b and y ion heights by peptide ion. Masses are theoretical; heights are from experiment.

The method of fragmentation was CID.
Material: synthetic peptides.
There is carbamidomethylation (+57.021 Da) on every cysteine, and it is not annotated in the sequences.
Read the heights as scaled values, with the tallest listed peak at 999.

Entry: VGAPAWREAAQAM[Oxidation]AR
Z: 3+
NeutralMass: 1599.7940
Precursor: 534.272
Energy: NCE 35
peaks:
- [751.370, 279, "y14²⁺"]
- [722.859, 128, "y13²⁺"]
- [687.341, 999, "y12²⁺"]
- [678.330, 12, "b13²⁺"]
- [663.324, 46, "y6"]
- [638.814, 70, "y11²⁺"]
- [604.812, 23, "b12²⁺"]
- [603.296, 81, "y10²⁺"]
- [592.287, 58, "y5"]
- [569.294, 46, "b11²⁺"]
- [510.256, 35, "y9²⁺"]
- [505.264, 58, "b10²⁺"]
- [469.746, 58, "b9²⁺"]
- [464.229, 58, "y4"]
- [396.224, 12, "b5"]
- [393.191, 23, "y3"]
- [296.647, 23, "y5²⁺"]
- [228.134, 70, "b3"]
- [157.097, 23, "b2"]

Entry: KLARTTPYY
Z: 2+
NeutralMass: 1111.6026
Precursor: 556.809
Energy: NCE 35
peaks:
- [984.515, 480, "y8"]
- [931.536, 240, "b8"]
- [871.431, 390, "y7"]
- [800.394, 40, "y6"]
- [768.473, 30, "b7"]
- [671.420, 410, "b6"]
- [644.293, 20, "y5"]
- [543.245, 30, "y4"]
- [469.325, 60, "b4"]
- [466.272, 999, "b8²⁺"]
- [442.197, 340, "y3"]
- [313.223, 10, "b3"]
- [242.186, 20, "b2"]
- [182.081, 70, "y1"]

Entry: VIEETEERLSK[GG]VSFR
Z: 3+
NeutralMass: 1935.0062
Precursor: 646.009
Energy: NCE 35
peaks:
- [1186.595, 40, "b10"]
- [1099.563, 30, "b9"]
- [986.479, 10, "b8"]
- [950.542, 10, "y7"]
- [918.976, 120, "y14²⁺"]
- [881.455, 20, "b14²⁺"]
- [862.434, 999, "y13²⁺"]
- [837.458, 30, "y6"]
- [830.378, 20, "b7"]
- [807.920, 30, "b13²⁺"]
- [797.913, 330, "y12²⁺"]
- [764.404, 30, "b12²⁺"]
- [750.426, 40, "y5"]
- [733.392, 210, "y11²⁺"]
- [714.870, 50, "b11²⁺"]
- [701.335, 10, "b6"]
- [682.868, 100, "y10²⁺"]
- [618.346, 150, "y9²⁺"]
- [593.801, 40, "b10²⁺"]
- [572.293, 20, "b5"]
- [553.825, 40, "y8²⁺"]
- [550.285, 20, "b9²⁺"]
- [508.288, 140, "y4"]
- [493.743, 50, "b8²⁺"]
- [471.245, 30, "b4"]
- [419.233, 20, "y6²⁺"]
- [409.219, 60, "y3"]
- [375.716, 10, "y5²⁺"]
- [342.202, 40, "b3"]
- [322.187, 10, "y2"]
- [213.160, 80, "b2"]

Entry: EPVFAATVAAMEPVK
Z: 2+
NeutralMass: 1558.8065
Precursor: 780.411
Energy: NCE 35
peaks:
- [1430.771, 20, "y14"]
- [1413.708, 40, "b14"]
- [1333.718, 40, "y13"]
- [1314.640, 20, "b13"]
- [1234.650, 150, "y12"]
- [1217.587, 70, "b12"]
- [1088.544, 200, "b11"]
- [1087.582, 370, "y11"]
- [1016.544, 869, "y10"]
- [957.504, 60, "b10"]
- [945.507, 749, "y9"]
- [886.467, 80, "b9"]
- [844.460, 370, "y8"]
- [815.430, 80, "b8"]
- [745.391, 999, "y7"]
- [716.361, 170, "b7"]
- [674.354, 470, "y6"]
- [667.363, 60, "y13²⁺"]
- [617.829, 40, "y12²⁺"]
- [615.314, 100, "b6"]
- [603.317, 250, "y5"]
- [544.277, 50, "b5"]
- [508.776, 20, "y10²⁺"]
- [473.239, 70, "b4"]
- [472.277, 270, "y4"]
- [373.199, 20, "y7²⁺"]
- [343.234, 200, "y3"]
- [326.171, 20, "b3"]

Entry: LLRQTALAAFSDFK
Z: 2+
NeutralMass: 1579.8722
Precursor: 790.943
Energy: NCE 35
peaks:
- [1434.774, 160, "b13"]
- [1287.706, 999, "b12"]
- [1198.610, 50, "y11"]
- [1172.679, 110, "b11"]
- [1085.647, 290, "b10"]
- [1070.552, 50, "y10"]
- [969.504, 60, "y9"]
- [938.578, 400, "b9"]
- [898.467, 80, "y8"]
- [867.541, 330, "b8"]
- [796.504, 120, "b7"]
- [785.383, 30, "y7"]
- [734.401, 40, "y13²⁺"]
- [714.346, 180, "y6"]
- [683.420, 100, "b6"]
- [677.859, 40, "y12²⁺"]
- [644.356, 80, "b12²⁺"]
- [643.309, 210, "y5"]
- [612.383, 40, "b5"]
- [543.327, 10, "b10²⁺"]
- [511.335, 20, "b4"]
- [496.240, 140, "y4"]
- [485.256, 20, "y9²⁺"]
- [469.793, 30, "b9²⁺"]
- [409.208, 60, "y3"]
- [383.277, 50, "b3"]
- [294.181, 360, "y2"]

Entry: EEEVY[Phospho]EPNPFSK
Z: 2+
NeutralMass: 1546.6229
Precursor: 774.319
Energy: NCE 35
peaks:
- [1401.525, 30, "b11"]
- [1314.493, 10, "b10"]
- [1289.545, 20, "y10"]
- [1160.502, 140, "y9"]
- [1070.371, 80, "b8"]
- [1061.434, 999, "y8"]
- [859.276, 70, "b6"]
- [818.404, 440, "y7"]
- [730.233, 100, "b5"]
- [709.797, 10, "y11²⁺"]
- [689.362, 380, "y6"]
- [645.276, 70, "y10²⁺"]
- [592.309, 20, "y5"]
- [580.755, 210, "y9²⁺"]
- [531.221, 10, "y8²⁺"]
- [487.203, 50, "b4"]
- [478.266, 330, "y4"]
- [388.135, 40, "b3"]
- [381.213, 20, "y3"]
- [259.092, 20, "b2"]
- [234.145, 20, "y2"]